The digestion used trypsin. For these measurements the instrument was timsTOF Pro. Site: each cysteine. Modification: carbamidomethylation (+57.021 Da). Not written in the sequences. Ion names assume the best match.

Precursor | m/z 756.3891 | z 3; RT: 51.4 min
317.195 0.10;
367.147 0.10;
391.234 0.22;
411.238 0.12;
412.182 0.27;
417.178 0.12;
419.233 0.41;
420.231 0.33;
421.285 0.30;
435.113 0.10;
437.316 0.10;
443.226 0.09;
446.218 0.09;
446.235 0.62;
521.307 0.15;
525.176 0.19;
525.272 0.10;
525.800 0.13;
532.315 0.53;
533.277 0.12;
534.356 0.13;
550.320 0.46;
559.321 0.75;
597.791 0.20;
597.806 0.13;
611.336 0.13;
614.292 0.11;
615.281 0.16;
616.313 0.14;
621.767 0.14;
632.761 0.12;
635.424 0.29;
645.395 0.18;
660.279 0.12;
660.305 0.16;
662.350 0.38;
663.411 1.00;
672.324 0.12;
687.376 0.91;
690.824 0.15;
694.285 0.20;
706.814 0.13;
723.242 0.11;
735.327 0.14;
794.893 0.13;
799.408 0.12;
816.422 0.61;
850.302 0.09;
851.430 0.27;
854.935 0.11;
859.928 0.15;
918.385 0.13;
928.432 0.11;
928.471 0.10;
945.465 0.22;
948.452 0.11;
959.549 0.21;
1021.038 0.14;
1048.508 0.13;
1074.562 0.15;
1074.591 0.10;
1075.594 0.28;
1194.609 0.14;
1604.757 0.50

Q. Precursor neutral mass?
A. Subtract 1.00728 from the m/z and multiply the result by 3: 2266.145 Da.

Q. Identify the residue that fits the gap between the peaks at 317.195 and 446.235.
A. With a residue mass of 129.043, glutamate (E) matches the gap of 129.040.

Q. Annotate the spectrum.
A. 317.20: y3 +AAR, 446.24: y4 +E, 559.32: y5 +I, 687.38: y6 +Q, 816.42: y7 +E, 945.47: y8 +E, 1604.76: y15, 1021.04: y19++, 550.32: b5, 663.41: b6 +L, 959.55: b10, 1074.59: b11 +D, 799.41: y7-NH3, 928.43: y8-NH3, 419.23: b4-H2O, 532.32: b5-H2O, 645.40: b6-H2O, 412.18: PGAAD internal, 421.29: PPIL internal, 437.32: PILL internal

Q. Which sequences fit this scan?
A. EPPILLPGAADFTEEQIEAAR
Assignment confidence: secure, 99%